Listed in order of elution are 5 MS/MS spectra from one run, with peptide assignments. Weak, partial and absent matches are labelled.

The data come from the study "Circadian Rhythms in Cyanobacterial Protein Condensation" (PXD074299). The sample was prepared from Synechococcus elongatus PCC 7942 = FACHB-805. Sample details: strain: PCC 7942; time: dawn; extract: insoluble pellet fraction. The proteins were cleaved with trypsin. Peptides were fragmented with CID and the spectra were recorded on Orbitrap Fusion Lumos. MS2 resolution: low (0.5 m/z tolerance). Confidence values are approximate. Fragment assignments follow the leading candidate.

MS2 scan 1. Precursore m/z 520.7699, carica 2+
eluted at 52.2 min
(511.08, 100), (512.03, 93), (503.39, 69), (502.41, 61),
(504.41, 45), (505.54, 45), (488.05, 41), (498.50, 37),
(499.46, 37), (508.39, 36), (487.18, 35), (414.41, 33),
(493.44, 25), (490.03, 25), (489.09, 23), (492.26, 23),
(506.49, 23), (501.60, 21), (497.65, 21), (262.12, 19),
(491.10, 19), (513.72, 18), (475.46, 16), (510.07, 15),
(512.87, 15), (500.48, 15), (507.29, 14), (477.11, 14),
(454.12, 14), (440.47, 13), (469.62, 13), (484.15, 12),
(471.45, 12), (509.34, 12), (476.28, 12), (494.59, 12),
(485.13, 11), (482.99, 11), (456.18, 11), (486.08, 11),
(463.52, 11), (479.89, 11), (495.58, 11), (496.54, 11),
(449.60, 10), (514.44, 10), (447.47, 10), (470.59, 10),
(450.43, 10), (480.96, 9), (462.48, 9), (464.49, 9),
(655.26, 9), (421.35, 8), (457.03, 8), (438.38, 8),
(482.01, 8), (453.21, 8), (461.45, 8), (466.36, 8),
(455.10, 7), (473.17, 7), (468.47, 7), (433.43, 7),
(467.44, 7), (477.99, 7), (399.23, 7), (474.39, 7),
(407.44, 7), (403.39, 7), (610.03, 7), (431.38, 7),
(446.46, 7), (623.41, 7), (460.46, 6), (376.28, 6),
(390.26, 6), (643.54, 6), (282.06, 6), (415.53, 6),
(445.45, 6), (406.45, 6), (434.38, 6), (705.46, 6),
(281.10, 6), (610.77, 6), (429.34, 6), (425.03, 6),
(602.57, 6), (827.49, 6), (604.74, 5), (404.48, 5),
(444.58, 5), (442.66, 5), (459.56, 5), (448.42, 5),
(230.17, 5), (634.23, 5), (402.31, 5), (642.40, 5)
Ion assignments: nothing assigned
Interpretation: no peptide assigned

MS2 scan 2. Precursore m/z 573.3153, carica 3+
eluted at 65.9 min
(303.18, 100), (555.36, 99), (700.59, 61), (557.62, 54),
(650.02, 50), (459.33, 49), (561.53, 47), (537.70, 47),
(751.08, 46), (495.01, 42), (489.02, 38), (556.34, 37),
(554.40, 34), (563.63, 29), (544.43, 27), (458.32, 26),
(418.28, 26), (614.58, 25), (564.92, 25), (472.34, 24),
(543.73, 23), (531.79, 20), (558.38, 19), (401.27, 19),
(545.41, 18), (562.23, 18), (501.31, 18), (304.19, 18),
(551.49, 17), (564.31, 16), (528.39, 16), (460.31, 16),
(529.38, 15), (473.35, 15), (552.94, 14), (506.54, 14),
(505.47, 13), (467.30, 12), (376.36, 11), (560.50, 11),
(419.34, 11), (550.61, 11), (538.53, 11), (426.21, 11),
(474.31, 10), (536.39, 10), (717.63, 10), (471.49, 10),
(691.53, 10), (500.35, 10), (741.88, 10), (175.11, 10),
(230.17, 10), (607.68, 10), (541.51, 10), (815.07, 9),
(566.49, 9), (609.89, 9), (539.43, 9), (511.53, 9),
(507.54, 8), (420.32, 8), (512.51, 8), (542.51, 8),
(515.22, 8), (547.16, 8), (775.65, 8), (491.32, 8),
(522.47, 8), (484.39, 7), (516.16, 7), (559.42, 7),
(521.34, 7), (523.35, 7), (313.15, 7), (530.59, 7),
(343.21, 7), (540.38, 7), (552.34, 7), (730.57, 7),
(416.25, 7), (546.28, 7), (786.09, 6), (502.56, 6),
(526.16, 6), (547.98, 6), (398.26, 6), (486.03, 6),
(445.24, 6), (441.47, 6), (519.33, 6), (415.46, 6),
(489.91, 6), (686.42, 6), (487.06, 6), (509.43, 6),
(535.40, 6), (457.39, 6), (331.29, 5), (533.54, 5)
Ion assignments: nothing assigned
Interpretation: no reliable match

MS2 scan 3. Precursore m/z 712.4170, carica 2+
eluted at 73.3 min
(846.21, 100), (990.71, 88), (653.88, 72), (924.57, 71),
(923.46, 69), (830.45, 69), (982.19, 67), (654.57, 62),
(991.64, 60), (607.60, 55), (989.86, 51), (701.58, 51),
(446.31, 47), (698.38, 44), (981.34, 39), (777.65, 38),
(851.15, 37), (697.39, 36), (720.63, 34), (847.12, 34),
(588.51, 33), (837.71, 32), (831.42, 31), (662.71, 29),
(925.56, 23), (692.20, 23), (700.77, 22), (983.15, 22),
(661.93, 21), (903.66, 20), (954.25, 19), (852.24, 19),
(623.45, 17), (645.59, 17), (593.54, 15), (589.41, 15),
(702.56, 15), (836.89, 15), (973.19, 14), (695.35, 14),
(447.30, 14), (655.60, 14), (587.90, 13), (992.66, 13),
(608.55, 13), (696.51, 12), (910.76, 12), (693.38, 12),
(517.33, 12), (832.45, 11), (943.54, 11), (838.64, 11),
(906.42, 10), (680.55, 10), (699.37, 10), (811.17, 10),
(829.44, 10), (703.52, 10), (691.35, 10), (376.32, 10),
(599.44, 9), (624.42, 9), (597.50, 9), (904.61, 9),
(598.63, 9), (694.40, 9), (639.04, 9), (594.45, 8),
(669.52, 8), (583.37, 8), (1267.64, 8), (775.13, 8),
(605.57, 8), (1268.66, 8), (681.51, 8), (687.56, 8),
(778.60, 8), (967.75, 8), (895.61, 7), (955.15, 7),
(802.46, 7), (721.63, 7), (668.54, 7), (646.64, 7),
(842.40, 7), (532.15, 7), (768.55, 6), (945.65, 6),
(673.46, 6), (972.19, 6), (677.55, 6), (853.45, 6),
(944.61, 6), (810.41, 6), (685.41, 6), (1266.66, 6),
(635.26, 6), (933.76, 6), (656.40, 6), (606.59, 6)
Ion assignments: nothing assigned
Interpretation: unidentified

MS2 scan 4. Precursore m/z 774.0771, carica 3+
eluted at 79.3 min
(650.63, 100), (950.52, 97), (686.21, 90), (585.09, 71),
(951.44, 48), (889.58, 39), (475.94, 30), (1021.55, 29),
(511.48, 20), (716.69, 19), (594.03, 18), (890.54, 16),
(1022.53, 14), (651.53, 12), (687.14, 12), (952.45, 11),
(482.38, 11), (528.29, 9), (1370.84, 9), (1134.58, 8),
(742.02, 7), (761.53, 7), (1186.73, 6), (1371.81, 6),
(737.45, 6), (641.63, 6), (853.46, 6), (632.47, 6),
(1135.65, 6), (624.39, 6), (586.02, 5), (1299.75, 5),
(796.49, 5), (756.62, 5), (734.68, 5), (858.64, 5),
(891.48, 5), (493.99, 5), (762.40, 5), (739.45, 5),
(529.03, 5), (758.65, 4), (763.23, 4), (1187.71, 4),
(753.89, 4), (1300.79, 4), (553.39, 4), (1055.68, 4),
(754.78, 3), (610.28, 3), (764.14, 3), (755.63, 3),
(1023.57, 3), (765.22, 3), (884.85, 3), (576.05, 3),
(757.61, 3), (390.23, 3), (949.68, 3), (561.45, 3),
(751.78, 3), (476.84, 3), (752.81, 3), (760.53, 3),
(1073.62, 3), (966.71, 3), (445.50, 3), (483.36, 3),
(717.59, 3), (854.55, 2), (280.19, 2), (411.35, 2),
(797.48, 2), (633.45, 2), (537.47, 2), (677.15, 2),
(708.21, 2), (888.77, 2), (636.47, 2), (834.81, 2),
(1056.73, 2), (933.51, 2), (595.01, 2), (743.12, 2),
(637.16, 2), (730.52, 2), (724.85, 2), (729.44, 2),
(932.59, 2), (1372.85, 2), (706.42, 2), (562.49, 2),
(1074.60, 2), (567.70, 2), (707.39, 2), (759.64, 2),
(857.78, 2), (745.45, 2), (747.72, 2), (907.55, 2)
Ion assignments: 390.23: y3; 553.39: y4; 624.39: y5; 561.45: b3; 632.47: b4; 761.53: b5; 889.58: b6; 1073.62: b8; 1186.73: b9; 594.03: b9++; 1299.75: b10; 650.63: b10++; 1370.84: b11; 686.21: b11++; 633.45: b4 iso1; 890.54: b6 iso1; 1074.60: b8 iso1; 1187.71: b9 iso1; 1300.79: b10 iso1; 1371.81: b11 iso1
Interpretation: (+229.16)-ALFAEQPSLIAPGGNAYTNR picked at isotope +1, medium

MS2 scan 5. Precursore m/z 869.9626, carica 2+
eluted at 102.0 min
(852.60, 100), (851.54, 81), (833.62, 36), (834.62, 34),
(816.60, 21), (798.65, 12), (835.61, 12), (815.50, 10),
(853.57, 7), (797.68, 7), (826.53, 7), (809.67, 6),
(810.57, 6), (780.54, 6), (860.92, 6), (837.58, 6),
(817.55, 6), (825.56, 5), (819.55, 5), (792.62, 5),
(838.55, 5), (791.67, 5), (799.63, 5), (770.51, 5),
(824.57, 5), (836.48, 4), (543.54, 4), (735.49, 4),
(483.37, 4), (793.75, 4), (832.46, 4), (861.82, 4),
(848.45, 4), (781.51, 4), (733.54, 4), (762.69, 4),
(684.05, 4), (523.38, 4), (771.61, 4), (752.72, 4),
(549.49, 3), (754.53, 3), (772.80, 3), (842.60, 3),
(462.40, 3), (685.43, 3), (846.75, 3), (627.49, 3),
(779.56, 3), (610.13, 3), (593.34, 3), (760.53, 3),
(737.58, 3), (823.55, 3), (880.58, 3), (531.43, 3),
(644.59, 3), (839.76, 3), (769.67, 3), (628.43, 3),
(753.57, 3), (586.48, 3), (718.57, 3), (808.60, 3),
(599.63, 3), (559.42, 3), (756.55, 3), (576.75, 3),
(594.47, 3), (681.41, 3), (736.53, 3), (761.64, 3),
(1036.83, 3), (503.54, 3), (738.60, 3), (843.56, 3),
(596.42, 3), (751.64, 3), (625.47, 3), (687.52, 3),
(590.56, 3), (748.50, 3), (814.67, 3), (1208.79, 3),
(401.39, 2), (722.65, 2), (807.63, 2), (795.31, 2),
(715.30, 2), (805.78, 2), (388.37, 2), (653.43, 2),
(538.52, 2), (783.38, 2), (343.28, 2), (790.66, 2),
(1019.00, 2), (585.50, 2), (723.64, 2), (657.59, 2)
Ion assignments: nothing assigned
Interpretation: unassigned